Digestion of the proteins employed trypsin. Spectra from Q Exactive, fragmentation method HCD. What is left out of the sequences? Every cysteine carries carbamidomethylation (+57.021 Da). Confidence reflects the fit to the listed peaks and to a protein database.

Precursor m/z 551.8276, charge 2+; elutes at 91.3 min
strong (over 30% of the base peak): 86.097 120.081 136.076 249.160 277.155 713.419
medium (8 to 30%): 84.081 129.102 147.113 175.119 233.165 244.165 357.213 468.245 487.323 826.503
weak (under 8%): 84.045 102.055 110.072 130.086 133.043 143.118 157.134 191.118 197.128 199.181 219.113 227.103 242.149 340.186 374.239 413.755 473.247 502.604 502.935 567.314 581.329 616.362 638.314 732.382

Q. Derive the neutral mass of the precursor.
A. That works out to 1101.641 Da: (m/z − 1.00728) × 2.

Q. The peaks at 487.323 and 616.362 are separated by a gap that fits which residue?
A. For a gap of 129.039, the match is glutamate (E), with residue mass 129.043.

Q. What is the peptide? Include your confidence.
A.
  YILPELQVK, 99%

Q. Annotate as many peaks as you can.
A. 84.045 is imm(E-H2O), 84.081 is imm(K-NH3), 86.097 is imm(L/I), 102.055 is imm(E), 129.102 is y1-H2O, 130.086 is y1-NH3, 136.076 is imm(Y), 147.113 is y1, 227.103 is internal-PE, 242.149 is internal-LQ, 244.165 is y4 2+, 249.160 is a2, 277.155 is b2, 340.186 is internal-LPE, 357.213 is y6 2+, 374.239 is y3, 413.755 is y7 2+, 468.245 is internal-PELQ, 487.323 is y4, 567.314 is internal-PELQV, 616.362 is y5, 713.419 is y6, 826.503 is y7

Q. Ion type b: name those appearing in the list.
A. b2.

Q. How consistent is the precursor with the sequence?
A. A theoretical m/z of 551.8290 puts the error at -2.5 ppm.

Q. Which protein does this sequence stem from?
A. Exportin-2 (NEMVEDRAFT_v1g185581, A7S4K7), residues 422 to 430.

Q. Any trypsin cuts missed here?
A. No.